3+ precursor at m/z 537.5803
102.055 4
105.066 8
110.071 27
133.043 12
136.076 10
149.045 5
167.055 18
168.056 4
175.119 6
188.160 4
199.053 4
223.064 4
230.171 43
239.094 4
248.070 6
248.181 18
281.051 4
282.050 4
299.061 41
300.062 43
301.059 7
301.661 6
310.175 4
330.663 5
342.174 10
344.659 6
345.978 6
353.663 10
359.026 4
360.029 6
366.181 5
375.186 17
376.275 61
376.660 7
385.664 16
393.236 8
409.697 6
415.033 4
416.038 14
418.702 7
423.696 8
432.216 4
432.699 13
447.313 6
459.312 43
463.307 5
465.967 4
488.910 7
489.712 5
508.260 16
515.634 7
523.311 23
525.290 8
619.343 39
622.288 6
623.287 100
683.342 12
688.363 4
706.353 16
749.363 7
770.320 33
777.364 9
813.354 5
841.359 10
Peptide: [TMT6plex]-YDDM[Oxidation]ASC[Carbamidomethyl]M[Oxidation]K[TMT6plex]
Probability correct: 0.99
Other contenders: n/a
Modifications: a TMT 6/10/11-plex tag on the N-terminus, oxidation on M4, carbamidomethylation on C7, oxidation on M8 and a TMT 6/10/11-plex tag on K9; Matched intensity: 50%; Bond coverage: 8 of 8; Protein: 14-3-3 protein zeta (YWHAZ, Q5ZKC9); Neutral mass: 1609.719 Da; Order taken from the database: none
Matched peaks:
m/z 623.287: b3
m/z 376.275: y1
m/z 230.171: tag ion
m/z 459.312: y2-CH4SO
m/z 619.343: y3-CH4SO
m/z 770.320: b4
m/z 523.311: y2
m/z 508.260: b2
m/z 133.043: imm. C(cam)
m/z 683.342: y3
m/z 342.174: y3++
m/z 841.359: b5
m/z 136.076: imm. Y
m/z 777.364: b5-CH4SO
m/z 393.236: b1
m/z 310.175: y3-CH4SO++

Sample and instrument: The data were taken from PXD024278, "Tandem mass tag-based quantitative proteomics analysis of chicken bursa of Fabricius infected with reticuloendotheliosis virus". The sample originates from Gallus gallus. Sample details: strain: specific-pathogen-free chicken; material: bursa of Fabricius; fraction: 5. Digest: trypsin. Recorded with HCD fragmentation (instrument: Q Exactive Plus).